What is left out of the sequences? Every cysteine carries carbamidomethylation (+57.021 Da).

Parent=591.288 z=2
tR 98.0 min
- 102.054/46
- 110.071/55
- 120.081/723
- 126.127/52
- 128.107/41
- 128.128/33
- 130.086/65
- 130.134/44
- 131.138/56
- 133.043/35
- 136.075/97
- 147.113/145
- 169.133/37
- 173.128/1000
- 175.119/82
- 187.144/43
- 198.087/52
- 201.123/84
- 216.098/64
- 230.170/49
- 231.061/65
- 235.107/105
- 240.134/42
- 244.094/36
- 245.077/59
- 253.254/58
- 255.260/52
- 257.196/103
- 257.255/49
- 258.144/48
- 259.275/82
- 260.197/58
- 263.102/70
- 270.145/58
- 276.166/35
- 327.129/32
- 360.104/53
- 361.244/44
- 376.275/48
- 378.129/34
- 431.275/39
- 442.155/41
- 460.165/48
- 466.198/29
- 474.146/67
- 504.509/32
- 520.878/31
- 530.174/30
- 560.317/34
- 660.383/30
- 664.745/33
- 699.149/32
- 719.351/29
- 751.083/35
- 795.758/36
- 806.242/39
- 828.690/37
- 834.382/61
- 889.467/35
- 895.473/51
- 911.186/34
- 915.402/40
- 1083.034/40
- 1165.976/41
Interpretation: SLFDDENTIK [confident]
Mods: none
Share of listed intensity explained: 60%
Bond coverage: 6 of 9
Precursor neutral mass: 1180.561 Da
Explained peaks:
m/z 173.128: a2
m/z 120.081: immonium F
m/z 147.113: y1
m/z 235.107: int. FD-CO
m/z 201.123: b2
m/z 263.102: int. FD
m/z 474.146: int. DDEN
m/z 130.086: y1-NH3
m/z 231.061: int. DD
m/z 216.098: int. NT
m/z 834.382: y7
m/z 245.077: int. DE
m/z 260.197: y2
m/z 360.104: int. DDE
m/z 198.087: int. NT-H2O
m/z 460.165: int. DENT
m/z 102.054: immonium E
m/z 361.244: y3
m/z 244.094: int. EN
m/z 378.129: int. FDD
m/z 719.351: y6

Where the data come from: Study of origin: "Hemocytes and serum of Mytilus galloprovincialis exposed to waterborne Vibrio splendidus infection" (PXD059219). Sampled organism(s): Mytilus galloprovincialis. Sample conditions: run type: fraction series; material: hemocytes; tmt mix: 5 control and 5 Vibrio splendidus infected pools; fraction: high pH fraction 1. Peptides were produced with trypsin as the protease. The peptides were measured on LTQ Orbitrap Elite.